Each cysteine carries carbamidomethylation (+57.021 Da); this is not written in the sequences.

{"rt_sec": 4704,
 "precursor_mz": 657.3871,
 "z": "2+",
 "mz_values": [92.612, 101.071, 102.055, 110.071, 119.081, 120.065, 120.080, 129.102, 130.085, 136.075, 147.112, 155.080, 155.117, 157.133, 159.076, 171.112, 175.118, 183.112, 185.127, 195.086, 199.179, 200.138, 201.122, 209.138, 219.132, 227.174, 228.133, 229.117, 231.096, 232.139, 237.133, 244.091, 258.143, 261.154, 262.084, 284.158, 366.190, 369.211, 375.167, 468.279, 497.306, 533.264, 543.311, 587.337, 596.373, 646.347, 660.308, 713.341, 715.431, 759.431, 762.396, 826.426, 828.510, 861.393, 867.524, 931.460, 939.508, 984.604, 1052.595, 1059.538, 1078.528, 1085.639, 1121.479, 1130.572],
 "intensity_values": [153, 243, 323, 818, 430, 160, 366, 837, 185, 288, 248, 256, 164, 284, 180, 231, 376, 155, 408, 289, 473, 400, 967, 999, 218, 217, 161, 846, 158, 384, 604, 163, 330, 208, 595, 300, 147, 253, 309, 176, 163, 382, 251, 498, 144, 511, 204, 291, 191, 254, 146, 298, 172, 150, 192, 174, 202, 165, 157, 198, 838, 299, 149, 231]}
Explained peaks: y1 = 120.065, y2 = 219.132, y6 = 587.337, y7 = 715.431, y8 = 828.510, y10 = 984.604, b2 = 229.117, y1-H2O = 102.055, a2 = 201.122
Proposed peptide: VETGVLKPGTLVT - high, 99%
Chemical formula: C59H104N14O19; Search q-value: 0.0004; Protein: Elongation factor 1-alpha (LOC115578801, A0A671YY60)

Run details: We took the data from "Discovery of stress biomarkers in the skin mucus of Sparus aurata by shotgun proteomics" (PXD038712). Species sampled: Sparus aurata. The sample: material: skin mucus; treatment: repeated net-handling. Protease used: trypsin. MS/MS acquired on Q Exactive.